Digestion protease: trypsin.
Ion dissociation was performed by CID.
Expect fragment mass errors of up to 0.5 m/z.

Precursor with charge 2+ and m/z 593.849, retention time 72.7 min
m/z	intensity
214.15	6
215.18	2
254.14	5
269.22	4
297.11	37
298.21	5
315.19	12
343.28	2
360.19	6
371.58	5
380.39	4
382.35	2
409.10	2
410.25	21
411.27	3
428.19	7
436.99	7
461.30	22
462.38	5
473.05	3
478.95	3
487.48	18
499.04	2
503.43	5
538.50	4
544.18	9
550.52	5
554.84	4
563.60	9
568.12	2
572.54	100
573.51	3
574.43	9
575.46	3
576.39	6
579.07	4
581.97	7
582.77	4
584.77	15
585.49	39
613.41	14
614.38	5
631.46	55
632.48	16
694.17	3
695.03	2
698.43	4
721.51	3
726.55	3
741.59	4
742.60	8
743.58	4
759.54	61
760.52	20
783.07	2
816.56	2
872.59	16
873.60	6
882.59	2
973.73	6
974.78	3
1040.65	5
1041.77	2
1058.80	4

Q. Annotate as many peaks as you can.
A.
y3 +GRK	360.19
y4 +T	461.30
y5 +I	574.43
y6 +G	631.46
y7 +Q	759.54
y8 +I	872.59
y9 +T	973.73
y9++	487.48
y10++ +L	544.18
b2 +[Carbamyl]-GL	214.15
b3 +T	315.19
b6 +IQG	613.41
b7 +I	726.55
b10 +TGR	1040.65
y3-NH3	343.28
y7-H2O	741.59
b3-H2O	297.11
b4-H2O	410.25
a7	698.43
prec-H2O++	584.77
b4-H2O 13C	411.27
y4 13C	462.38
y5 13C	575.46
y6 13C	632.48
y7 13C	760.52
y8 13C	873.60
y9 13C	974.78
b10 13C	1041.77

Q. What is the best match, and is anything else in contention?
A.
#1 [Carbamyl]-GLTIQGITGRK (confidence 85%)

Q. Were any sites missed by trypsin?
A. The sequence shows 1: after R10.